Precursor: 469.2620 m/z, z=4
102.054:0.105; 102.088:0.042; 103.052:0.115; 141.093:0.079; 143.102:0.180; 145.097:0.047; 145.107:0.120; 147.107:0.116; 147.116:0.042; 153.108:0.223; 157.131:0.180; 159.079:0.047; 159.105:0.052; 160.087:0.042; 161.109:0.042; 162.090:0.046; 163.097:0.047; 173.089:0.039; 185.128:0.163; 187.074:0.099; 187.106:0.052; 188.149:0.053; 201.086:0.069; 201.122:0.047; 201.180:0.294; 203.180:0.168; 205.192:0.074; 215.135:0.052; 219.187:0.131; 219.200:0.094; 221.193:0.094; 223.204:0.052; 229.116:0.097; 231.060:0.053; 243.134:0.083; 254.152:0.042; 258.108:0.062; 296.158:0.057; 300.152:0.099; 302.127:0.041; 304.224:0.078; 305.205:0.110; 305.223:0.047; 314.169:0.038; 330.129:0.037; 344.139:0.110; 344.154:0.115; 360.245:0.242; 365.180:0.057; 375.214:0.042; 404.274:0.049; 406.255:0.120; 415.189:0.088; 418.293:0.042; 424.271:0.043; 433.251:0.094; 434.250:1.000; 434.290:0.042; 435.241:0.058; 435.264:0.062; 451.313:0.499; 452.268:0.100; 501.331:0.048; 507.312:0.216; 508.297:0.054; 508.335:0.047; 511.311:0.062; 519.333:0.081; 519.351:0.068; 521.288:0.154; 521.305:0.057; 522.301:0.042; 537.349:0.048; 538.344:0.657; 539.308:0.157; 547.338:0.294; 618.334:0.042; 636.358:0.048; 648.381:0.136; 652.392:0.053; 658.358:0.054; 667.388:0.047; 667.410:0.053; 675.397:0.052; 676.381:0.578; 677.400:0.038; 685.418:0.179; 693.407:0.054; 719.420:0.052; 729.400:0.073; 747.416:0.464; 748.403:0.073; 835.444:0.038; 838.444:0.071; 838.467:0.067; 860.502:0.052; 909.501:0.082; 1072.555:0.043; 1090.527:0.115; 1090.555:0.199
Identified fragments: 102.054 = immonium E | 296.158 = internal LEA-H2O | 300.152 = internal ALD | 314.169 = internal LEA | 330.129 = internal DDV | 406.255 = a1 | 434.250 = b1 | 434.290 = y1-NH3 | 451.313 = y1 | 538.344 = y2 | 547.338 = b2 | 648.381 = a3 | 667.410 = y3-H2O | 676.381 = b3 | 685.418 = y3 | 719.420 = a4 | 747.416 = b4 | 860.502 = b5 | 1090.555 = b7
Best match: [iTRAQ8plex]-ELEALDDVFSK[iTRAQ8plex]
Match confidence: 0.99
Molecular formula: C70[13C]14H136N18[15N]2O27
Error: -5.6 ppm
Matched intensity: 41%
Backbone bonds with an ion: 9 of 10
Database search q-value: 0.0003
Protein: Neudesin (Nenf, Q9CQ45)
Location: 120-130
Measured neutral mass: 1873.019 Da
Residues whose order the peaks leave open: none

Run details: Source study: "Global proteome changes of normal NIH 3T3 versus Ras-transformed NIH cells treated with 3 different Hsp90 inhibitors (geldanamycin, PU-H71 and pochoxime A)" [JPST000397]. Origin (species): Mus musculus. Sample conditions: material: cultured fibroblast cells; time: 24 h treatment; medium: DMEM with 10% fetal bovine serum; mixed in run: normal NIH-3T3 and Ras-transformed NIH-3T3 cells treated with vehicle (DMSO), geldanamycin, PU-H71 or pochoxime A. Protease: trypsin. Tandem mass spectra were obtained on TripleTOF 5600.